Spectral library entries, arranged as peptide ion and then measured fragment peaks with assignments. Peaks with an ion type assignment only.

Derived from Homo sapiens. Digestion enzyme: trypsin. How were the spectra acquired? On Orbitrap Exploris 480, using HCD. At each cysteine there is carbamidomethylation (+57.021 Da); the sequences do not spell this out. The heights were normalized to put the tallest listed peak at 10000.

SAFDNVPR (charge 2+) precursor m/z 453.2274
mz:120.081 int:10000 (immonium F)
mz:131.081 int:4346 (a2)
mz:159.076 int:1644 (b2)
mz:175.118 int:754 (y1)
mz:255.145 int:717 (y2-NH3)
mz:272.171 int:1772 (y2)
mz:485.282 int:2861 (y4)
mz:600.305 int:3159 (y5)
mz:747.374 int:3911 (y6)
Confidence: 0.99

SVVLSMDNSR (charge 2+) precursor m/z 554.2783
mz:159.113 int:7891 (a2)
mz:175.120 int:1592 (y1)
mz:185.165 int:1958 (int(VL-CO))
mz:187.108 int:7407 (b2)
mz:213.160 int:932 (int(VL))
mz:286.177 int:2401 (b3)
mz:376.194 int:1783 (y3)
mz:622.261 int:2207 (y5)
mz:709.294 int:10000 (y6)
mz:822.380 int:5562 (y7)
mz:921.453 int:4312 (y8)
Confidence: 0.99